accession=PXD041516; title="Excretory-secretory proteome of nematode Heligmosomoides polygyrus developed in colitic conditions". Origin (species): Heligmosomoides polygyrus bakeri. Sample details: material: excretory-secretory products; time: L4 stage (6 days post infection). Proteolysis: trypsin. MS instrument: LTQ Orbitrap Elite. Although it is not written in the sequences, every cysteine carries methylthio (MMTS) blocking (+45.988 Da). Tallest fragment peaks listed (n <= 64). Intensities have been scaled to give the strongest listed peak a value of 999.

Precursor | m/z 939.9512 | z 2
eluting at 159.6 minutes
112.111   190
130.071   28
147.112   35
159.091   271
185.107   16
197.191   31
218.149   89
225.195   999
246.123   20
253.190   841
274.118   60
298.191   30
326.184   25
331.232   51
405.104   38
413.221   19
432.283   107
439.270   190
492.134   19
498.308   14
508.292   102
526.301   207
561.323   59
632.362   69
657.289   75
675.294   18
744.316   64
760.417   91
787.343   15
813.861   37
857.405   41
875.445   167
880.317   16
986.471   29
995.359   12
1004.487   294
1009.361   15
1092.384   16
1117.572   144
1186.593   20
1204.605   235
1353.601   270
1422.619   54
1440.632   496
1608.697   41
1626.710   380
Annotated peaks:
a1	112.111
y1	147.112
W immonium	159.091
y2	218.149
a2	225.195
int. WS-28	246.123
b2	253.190
int. WS	274.118
y3	331.232
y4	432.283
b3	439.270
a4	498.308
b4-18	508.292
b4	526.301
y5	561.323
y6	632.362
b5-18	657.289
b5	675.294
b6-18	744.316
y7	760.417
y14^2	813.861
b7-18	857.405
y8	875.445
y9-18	986.471
y9	1004.487
y10	1117.572
y11-18	1186.593
y11	1204.605
y12	1353.601
y13-18	1422.619
y13	1440.632
y14-18	1608.697
y14	1626.710
Top hit: (+26)-LLWSCSLEDQAETLAK
Match probability: 0.75
Not ruled out: none in contention